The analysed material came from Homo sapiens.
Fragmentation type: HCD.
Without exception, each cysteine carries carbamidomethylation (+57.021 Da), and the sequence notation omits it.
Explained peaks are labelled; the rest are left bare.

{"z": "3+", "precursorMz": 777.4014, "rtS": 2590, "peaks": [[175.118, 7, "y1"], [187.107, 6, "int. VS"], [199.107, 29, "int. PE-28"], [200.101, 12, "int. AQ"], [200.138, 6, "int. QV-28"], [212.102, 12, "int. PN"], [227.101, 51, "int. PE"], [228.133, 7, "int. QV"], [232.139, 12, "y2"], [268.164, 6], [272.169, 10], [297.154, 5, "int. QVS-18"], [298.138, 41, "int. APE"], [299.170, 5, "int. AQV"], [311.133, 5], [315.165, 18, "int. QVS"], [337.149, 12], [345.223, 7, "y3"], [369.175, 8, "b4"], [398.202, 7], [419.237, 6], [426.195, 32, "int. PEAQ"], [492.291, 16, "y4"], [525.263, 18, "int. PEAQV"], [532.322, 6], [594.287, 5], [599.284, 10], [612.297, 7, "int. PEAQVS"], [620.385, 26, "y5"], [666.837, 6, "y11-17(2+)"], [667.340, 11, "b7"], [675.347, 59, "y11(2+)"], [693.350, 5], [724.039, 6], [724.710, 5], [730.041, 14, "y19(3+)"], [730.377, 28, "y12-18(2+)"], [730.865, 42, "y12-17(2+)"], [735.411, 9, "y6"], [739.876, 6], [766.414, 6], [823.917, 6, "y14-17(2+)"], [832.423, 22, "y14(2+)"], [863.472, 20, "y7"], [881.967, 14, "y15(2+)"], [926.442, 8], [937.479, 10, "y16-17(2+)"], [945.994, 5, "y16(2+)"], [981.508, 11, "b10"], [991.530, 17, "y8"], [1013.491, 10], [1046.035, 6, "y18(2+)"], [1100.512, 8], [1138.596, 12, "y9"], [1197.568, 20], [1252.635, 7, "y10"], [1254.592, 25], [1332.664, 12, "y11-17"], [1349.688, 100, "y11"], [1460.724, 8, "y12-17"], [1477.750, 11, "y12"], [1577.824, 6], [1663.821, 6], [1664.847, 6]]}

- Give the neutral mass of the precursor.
  A neutral mass of 2329.182 Da follows from (m/z − 1.00728) × 3.

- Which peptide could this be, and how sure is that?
    AAPEAQVSVQPNFQQDKFLGR, confident